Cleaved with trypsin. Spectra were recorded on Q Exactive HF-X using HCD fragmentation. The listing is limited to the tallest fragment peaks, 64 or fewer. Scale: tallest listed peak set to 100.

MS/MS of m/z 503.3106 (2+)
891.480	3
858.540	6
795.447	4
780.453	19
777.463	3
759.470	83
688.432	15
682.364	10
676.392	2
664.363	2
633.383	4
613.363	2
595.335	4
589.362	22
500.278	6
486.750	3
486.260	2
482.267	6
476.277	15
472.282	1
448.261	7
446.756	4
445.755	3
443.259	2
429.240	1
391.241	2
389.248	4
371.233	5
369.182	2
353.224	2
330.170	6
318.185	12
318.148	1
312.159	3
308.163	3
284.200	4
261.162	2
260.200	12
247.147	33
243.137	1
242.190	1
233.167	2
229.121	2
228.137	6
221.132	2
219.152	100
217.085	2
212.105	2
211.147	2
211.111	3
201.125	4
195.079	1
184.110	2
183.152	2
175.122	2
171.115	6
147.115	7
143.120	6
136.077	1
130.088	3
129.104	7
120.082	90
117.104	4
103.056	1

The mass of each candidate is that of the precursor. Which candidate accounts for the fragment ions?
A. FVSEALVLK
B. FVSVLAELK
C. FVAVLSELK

Candidate C, FVAVLSELK. Tally of matched b and y ions: 5 for A, 5 for B and 9 for C.

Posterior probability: 0.99
Interpreted peaks:
* 147.115 = y1+
* 260.200 = y2+
* 389.248 = y3+
* 476.277 = y4+
* 589.362 = y5+
* 688.432 = y6+
* 759.470 = y7+
* 858.540 = y8+
* 247.147 = b2+
* 318.185 = b3+
* 129.104 = y1-H2O+
* 130.088 = y1-NH3+
* 242.190 = y2-H2O+
* 371.233 = y3-H2O+
* 219.152 = a2+
* 143.120 = VA-CO internal
* 171.115 = VA internal
* 201.125 = LS internal
* 217.085 = SE internal
* 243.137 = EL internal
* 284.200 = AVL internal
* 312.159 = LSE-H2O internal
* 330.170 = LSE internal
* 429.240 = VLSE internal
* 120.082 = Imm-F
Further peaks fit a co-eluting peptide: NPLSFGPFK/2 at m/z 503.78, with b2+ 212.105, y3+ 391.241, y4+ 448.261, y6+ 682.364, y7+ 795.447